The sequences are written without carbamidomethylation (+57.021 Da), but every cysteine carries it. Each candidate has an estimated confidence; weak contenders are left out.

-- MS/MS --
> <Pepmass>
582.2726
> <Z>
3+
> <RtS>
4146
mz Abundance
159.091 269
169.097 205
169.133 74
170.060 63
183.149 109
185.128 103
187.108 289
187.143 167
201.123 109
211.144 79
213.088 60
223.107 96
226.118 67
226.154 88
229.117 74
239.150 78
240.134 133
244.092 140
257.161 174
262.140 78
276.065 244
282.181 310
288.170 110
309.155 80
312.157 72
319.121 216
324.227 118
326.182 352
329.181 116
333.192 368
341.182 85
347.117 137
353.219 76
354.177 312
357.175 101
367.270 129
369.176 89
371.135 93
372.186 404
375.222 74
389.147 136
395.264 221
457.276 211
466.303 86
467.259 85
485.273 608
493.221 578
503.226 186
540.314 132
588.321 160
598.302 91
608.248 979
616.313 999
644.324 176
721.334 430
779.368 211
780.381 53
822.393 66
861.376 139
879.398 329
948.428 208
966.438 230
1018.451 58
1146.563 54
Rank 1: KGADIMYSGTIDCWK
Match confidence: 99%
PTMs: only the fixed ones
Explained intensity: 67%
Backbone bonds with an ion: 11 of 14
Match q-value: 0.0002
Measured neutral mass: 1743.796 Da
Stretches of unproven order: K1-A3, W14-K15
What each peak is: 333.192: y2 | 493.221: y3 | 608.248: y4 | 721.334: y5 | 822.393: y6 | 879.398: y7 | 966.438: y8 | 257.161: b3 | 372.186: b4 | 485.273: b5 | 616.313: b6 | 779.368: b7 | 948.428: y8-18 | 169.097: b2-17 | 239.150: b3-18 | 240.134: b3-17 | 354.177: b4-18 | 467.259: b5-18 | 598.302: b6-18 | 457.276: a5 | 588.321: a6 | 201.123: int(DI-28) | 229.117: int(DI) | 244.092: int(GAD) | 276.065: int(DC) | 319.121: int(CW-28) | 347.117: int(CW) | 357.175: int(GADI) | 389.147: int(IDC) | 159.091: immonium W

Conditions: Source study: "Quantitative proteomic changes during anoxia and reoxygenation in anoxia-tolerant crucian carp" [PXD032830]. Conditions of this sample: organism: Carassius carassius. Proteins were proteolysed with trypsin. Acquisition was done on Q Exactive.